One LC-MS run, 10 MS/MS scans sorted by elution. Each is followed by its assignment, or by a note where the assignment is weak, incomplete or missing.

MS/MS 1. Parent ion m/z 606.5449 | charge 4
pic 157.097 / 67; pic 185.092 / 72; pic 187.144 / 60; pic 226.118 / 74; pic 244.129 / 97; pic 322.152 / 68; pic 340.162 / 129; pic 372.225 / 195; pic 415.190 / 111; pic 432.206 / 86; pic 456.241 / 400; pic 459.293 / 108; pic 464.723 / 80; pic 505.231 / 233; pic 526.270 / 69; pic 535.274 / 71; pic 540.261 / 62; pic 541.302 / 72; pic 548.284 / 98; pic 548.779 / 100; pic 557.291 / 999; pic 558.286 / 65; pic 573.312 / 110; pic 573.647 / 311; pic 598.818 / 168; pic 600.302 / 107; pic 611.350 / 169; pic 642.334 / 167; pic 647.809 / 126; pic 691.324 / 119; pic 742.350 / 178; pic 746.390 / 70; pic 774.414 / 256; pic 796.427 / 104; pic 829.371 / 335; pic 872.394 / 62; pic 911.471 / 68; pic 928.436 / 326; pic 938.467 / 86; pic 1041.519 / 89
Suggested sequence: [Gln->pyro-Glu]-QEKIEVMSLGRC[Carbamidomethyl]QDNTTTTTK - 60%
Annotation: 185.092 -> b(3) 2+; 432.206 -> y(8)-H2O 2+; 464.723 -> b(8) 2+; 505.231 -> y(9) 2+; 829.371 -> b(14) 2+; 928.436 -> b(8); 1041.519 -> b(9)

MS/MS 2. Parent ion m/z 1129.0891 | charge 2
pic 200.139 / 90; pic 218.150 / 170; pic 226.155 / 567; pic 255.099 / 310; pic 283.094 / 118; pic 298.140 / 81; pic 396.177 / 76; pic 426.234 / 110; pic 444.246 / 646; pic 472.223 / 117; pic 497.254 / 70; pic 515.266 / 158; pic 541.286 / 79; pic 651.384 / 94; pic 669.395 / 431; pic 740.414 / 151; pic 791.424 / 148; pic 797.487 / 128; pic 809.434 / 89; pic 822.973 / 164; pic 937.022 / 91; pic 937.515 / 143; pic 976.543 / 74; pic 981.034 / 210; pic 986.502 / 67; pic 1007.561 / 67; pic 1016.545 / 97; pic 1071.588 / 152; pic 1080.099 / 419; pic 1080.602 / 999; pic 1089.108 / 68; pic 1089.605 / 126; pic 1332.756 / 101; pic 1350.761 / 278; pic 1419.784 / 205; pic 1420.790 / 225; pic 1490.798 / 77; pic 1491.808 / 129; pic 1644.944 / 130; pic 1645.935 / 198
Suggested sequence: AKSPMPKS[Phospho]PVEEVKPKPEAK - 90%
Annotation: 200.139 -> b(2); 218.150 -> y(2); 226.155 -> PK internal; 298.140 -> PEA internal; 426.234 -> y(4)-H2O; 444.246 -> y(4); 497.254 -> b(5)-H2O; 515.266 -> b(5); 651.384 -> y(6)-H2O; 669.395 -> y(6); 740.414 -> b(7); 797.487 -> y(7); 809.434 -> b(8)-H3PO4; 822.973 -> y(15)-H3PO4 2+; 937.022 -> y(17)-H3PO4 2+; 1080.099 -> precursor-H3PO4 2+; 1080.602 -> precursor-H3PO4 2+ iso1; 1332.756 -> y(12)-H2O; 1350.761 -> y(12); 1419.784 -> y(13)-H3PO4; 1420.790 -> y(13)-H3PO4 iso1; 1490.798 -> b(14)-H3PO4; 1491.808 -> b(14)-H3PO4 iso1; 1644.944 -> y(15)-H3PO4; 1645.935 -> y(15)-H3PO4 iso1

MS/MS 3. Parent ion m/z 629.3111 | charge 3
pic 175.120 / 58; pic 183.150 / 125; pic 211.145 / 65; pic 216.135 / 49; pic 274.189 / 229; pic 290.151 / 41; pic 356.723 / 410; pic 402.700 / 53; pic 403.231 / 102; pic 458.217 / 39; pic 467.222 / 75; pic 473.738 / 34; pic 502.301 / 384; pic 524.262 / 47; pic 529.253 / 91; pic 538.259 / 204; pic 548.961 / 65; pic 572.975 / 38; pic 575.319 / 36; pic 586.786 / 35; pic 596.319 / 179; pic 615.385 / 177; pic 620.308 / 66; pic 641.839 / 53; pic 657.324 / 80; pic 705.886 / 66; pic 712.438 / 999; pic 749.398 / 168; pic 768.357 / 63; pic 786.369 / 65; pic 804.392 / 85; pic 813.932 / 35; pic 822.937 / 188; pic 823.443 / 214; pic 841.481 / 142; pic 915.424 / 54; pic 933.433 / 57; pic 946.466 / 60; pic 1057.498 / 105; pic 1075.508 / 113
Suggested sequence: AAFSKDES[Phospho]KEPIVEVR isolated at M+1 - 90%
Annotation: 175.120 -> y(1); 183.150 -> PI-CO internal; 211.145 -> PI internal; 216.135 -> SK internal; 274.189 -> y(2); 290.151 -> b(3); 356.723 -> y(6) 2+; 403.231 -> y(3); 473.738 -> b(9)-H3PO4 2+; 502.301 -> y(4); 538.259 -> b(10)-H3PO4 2+; 586.786 -> b(11)-H3PO4 2+; 596.319 -> precursor-H3PO4 3+; 615.385 -> y(5); 620.308 -> b(6); 641.839 -> y(11)-H3PO4 2+; 705.886 -> y(12)-H3PO4 2+; 712.438 -> y(6); 749.398 -> y(13)-H3PO4 2+; 822.937 -> y(14)-H3PO4 2+; 823.443 -> y(14)-H3PO4 2+ iso1; 841.481 -> y(7); 946.466 -> b(9)-H3PO4; 1075.508 -> b(10)-H3PO4

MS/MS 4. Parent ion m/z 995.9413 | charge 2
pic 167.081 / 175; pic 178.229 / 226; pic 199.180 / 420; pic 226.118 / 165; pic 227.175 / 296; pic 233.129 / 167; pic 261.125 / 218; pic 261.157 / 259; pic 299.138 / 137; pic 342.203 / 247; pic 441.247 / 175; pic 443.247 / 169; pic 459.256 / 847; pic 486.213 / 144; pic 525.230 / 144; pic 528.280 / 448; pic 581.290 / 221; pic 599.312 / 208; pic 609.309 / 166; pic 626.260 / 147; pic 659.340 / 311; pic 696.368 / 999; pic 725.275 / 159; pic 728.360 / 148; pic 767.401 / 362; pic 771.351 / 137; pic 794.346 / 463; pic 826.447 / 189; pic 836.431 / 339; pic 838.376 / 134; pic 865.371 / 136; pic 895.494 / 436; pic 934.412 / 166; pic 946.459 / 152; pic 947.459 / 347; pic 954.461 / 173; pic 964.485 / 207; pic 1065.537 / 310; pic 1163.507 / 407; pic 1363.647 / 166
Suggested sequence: ILDTSSLT[Phospho]QSAPAS[Phospho]PTNK - 50%; else ILDTSSLTQS[Phospho]APAS[Phospho]PTNK - 45%
Too few site-determining ions to place the modification firmly.
Annotation, assuming the first: 199.180 -> a(2); 227.175 -> b(2); 261.157 -> y(2); 342.203 -> b(3); 441.247 -> y(4)-H2O; 443.247 -> b(4); 459.256 -> y(4); 528.280 -> y(5)-H3PO4; 599.312 -> b(6)-H2O; 626.260 -> y(5); 696.368 -> y(7)-H3PO4; 767.401 -> y(8)-H3PO4; 794.346 -> y(7); 865.371 -> y(8); 934.412 -> y(9)-H2O; 1163.507 -> y(11)-H3PO4; 1363.647 -> y(13)-H3PO4

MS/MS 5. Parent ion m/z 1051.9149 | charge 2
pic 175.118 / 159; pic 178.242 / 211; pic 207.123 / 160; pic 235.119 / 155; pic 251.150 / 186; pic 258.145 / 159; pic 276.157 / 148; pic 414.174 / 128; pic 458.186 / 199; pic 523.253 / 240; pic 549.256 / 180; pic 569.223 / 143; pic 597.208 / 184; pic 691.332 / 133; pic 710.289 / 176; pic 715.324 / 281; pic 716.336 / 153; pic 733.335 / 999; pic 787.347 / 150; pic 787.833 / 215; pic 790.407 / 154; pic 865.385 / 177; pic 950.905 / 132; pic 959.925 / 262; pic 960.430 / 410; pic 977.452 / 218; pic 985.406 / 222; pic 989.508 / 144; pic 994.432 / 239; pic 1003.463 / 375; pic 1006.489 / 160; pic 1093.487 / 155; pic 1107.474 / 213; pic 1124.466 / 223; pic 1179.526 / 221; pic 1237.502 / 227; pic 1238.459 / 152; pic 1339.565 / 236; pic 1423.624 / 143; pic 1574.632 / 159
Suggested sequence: QSS[Phospho]FPHC[Carbamidomethyl]SDLMPSGSEEK - 45%; else QS[Phospho]SFPHC[Carbamidomethyl]SDLMPSGSEEK - 40%
Too few site-determining ions to place the modification firmly.
Annotation, assuming the first: 258.145 -> y(2)-H2O; 276.157 -> y(2); 549.256 -> y(5); 597.208 -> PHC[Carbamidomethyl]SD internal; 715.324 -> y(7)-H2O; 733.335 -> y(7); 787.347 -> y(14) 2+; 960.430 -> y(9)-NH3; 977.452 -> y(9); 1179.526 -> y(11); 1339.565 -> y(12)

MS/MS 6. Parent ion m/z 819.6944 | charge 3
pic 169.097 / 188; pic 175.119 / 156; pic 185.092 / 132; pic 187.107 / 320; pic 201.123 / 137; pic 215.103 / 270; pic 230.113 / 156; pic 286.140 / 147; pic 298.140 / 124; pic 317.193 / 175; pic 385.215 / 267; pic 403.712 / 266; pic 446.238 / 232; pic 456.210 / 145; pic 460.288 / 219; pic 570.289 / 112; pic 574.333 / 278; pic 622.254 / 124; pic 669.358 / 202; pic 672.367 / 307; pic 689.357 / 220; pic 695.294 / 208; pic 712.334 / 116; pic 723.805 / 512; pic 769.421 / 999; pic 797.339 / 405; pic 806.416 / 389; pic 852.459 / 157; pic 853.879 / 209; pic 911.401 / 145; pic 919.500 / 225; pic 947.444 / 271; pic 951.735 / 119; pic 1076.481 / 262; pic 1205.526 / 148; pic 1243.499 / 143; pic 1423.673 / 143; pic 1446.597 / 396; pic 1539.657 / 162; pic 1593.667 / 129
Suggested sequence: DVATS[Phospho]PISPTENNTT[Phospho]PPDALTR - 40%; else DVATSPIS[Phospho]PTENNTT[Phospho]PPDALTR - 25%; else DVATS[Phospho]PIS[Phospho]PTENNTTPPDALTR - 5%; else DVAT[Phospho]SPISPTENNTT[Phospho]PPDALTR - 5%
Too few site-determining ions to place the modification firmly.
Annotation, assuming the first: 175.119 -> y(1); 187.107 -> a(2); 215.103 -> b(2); 286.140 -> b(3); 385.215 -> y(7) 2+; 456.210 -> b(5)-H3PO4; 460.288 -> y(4); 672.367 -> y(6); 769.421 -> y(7); 852.459 -> y(8)-H3PO4

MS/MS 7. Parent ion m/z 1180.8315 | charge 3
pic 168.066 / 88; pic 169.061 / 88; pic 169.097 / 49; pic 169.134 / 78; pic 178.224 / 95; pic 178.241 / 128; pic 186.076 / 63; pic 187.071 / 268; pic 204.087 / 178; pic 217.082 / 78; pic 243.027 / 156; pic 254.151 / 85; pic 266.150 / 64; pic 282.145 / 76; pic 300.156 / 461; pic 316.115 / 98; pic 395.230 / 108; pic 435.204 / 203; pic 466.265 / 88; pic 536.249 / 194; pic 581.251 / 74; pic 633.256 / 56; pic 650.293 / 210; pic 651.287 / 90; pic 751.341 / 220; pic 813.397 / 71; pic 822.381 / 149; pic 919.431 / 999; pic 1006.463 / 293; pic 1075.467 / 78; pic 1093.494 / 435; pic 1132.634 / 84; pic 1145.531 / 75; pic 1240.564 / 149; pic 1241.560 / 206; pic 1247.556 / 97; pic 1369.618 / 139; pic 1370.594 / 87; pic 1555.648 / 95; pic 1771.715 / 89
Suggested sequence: EGILADC[Carbamidomethyl]EKETC[Carbamidomethyl]S[Phospho]PVSEGEEFSSPATNTC[Carbamidomethyl]GAK - 70%; else EGILADC[Carbamidomethyl]EKETC[Carbamidomethyl]SPVS[Phospho]EGEEFSSPATNTC[Carbamidomethyl]GAK - 10%; else EGILADC[Carbamidomethyl]EKET[Phospho]C[Carbamidomethyl]SPVSEGEEFSSPATNTC[Carbamidomethyl]GAK - 5%
Too few site-determining ions to place the modification firmly.
Annotation, assuming the first: 169.061 -> b(2)-H2O; 169.097 -> PA internal; 187.071 -> b(2); 217.082 -> SE internal; 282.145 -> b(3)-H2O; 300.156 -> b(3); 316.115 -> EGE internal; 395.230 -> b(4)-H2O; 435.204 -> y(4); 466.265 -> b(5)-H2O; 536.249 -> y(5); 633.256 -> y(6)-NH3; 650.293 -> y(6); 751.341 -> y(7); 822.381 -> y(8); 919.431 -> y(9); 1006.463 -> y(10); 1093.494 -> y(11); 1145.531 -> b(10); 1240.564 -> y(12); 1241.560 -> y(12) iso1; 1369.618 -> y(13); 1555.648 -> y(15)

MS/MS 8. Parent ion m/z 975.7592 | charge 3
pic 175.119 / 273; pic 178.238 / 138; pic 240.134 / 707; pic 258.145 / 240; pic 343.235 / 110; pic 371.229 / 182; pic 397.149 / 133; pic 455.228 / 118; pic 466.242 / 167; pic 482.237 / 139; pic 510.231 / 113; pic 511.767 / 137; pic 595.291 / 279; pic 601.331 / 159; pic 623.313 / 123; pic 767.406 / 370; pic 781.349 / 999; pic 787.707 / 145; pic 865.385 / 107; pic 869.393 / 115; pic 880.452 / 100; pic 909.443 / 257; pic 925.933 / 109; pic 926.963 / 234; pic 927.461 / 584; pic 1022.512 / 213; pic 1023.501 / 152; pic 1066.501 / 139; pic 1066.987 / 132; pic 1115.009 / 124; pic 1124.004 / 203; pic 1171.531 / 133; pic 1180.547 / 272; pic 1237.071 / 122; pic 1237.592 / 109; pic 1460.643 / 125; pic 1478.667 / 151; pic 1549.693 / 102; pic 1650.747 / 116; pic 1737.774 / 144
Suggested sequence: GSIILDSGHLS[Phospho]TASSS[Phospho]DDLKGEEGSFR - 10%; else GSIILDSGHLSTASS[Phospho]S[Phospho]DDLKGEEGSFR - 10%; else GSIILDSGHLSTAS[Phospho]SS[Phospho]DDLKGEEGSFR - 10%; else GSIILDSGHLS[Phospho]TAS[Phospho]SSDDLKGEEGSFR - 10%
Too few site-determining ions to place the modification firmly.
Annotation, assuming the first: 175.119 -> y(1); 240.134 -> b(3)-H2O; 258.145 -> b(3); 343.235 -> a(4); 371.229 -> b(4); 397.149 -> DSGH internal; 455.228 -> y(8) 2+; 466.242 -> y(4); 511.767 -> y(9) 2+; 781.349 -> y(7); 880.452 -> b(9); 909.443 -> y(8)

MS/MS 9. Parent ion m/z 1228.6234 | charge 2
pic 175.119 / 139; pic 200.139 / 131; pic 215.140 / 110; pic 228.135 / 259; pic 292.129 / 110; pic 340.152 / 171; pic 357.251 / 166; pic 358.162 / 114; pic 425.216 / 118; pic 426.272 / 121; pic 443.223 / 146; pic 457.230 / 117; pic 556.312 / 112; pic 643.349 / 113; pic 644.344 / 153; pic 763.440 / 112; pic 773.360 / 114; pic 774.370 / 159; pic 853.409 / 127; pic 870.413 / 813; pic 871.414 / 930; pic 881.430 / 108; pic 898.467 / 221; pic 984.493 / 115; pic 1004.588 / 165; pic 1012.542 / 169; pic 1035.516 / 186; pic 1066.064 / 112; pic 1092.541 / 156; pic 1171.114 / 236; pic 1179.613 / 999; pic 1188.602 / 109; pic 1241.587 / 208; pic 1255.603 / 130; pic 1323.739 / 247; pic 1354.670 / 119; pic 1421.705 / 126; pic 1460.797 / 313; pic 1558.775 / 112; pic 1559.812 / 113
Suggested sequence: NLSQIENVHGYVLQSHIS[Phospho]PLK - 95%
Annotation: 200.139 -> a(2); 228.135 -> b(2); 357.251 -> y(3); 425.216 -> b(4)-H2O; 426.272 -> y(4)-H3PO4; 443.223 -> b(4); 556.312 -> b(5); 763.440 -> y(7)-H3PO4; 881.430 -> b(8)-NH3; 898.467 -> b(8); 1004.588 -> y(9)-H3PO4; 1035.516 -> b(9); 1066.064 -> y(19)-H3PO4 2+; 1092.541 -> b(10); 1179.613 -> precursor-H3PO4 2+; 1255.603 -> b(11); 1323.739 -> y(12)-H3PO4; 1354.670 -> b(12); 1421.705 -> y(12); 1460.797 -> y(13)-H3PO4; 1558.775 -> y(13)

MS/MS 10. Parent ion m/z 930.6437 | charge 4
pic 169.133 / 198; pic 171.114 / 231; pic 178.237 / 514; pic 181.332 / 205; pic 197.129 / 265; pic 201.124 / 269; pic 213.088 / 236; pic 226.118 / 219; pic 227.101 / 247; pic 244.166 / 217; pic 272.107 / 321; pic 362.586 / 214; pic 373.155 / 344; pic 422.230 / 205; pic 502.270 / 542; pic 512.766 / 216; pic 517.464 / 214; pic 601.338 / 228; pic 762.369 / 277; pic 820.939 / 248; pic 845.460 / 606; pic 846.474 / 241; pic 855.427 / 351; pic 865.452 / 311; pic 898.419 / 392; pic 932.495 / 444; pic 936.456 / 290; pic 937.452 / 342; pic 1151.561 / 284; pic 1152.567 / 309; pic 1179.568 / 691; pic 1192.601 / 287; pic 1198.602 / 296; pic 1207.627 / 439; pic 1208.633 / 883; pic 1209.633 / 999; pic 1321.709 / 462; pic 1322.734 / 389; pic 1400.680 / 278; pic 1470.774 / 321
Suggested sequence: ERPPFIDLETFNAGS[Phospho]DAGS[Phospho]DSEYESPFVGVGNR - 10%; else ERPPFIDLETFNAGS[Phospho]DAGSDS[Phospho]EYESPFVGVGNR - 10%; else ERPPFIDLETFNAGSDAGS[Phospho]DS[Phospho]EYESPFVGVGNR - 10%; else ERPPFIDLETFNAGS[Phospho]DAGSDSEY[Phospho]ESPFVGVGNR - 5%
Too few site-determining ions to place the modification firmly.
Annotation, assuming the first: 502.270 -> y(5); 601.338 -> y(6); 845.460 -> y(8); 855.427 -> b(7); 932.495 -> y(9); 1198.602 -> b(10)

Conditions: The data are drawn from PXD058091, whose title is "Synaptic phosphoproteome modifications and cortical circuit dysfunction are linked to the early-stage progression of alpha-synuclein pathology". The material is from Mus musculus. Sample details: strain: C57; material: sensorimotor cortex homogenate; treatment: monomeric alpha-synuclein (control); time: 3 months post-injection; extract: phosphopeptide enrichment (PolyMAC). The digestion used trypsin. Run on Orbitrap Fusion Lumos, fragmented with HCD.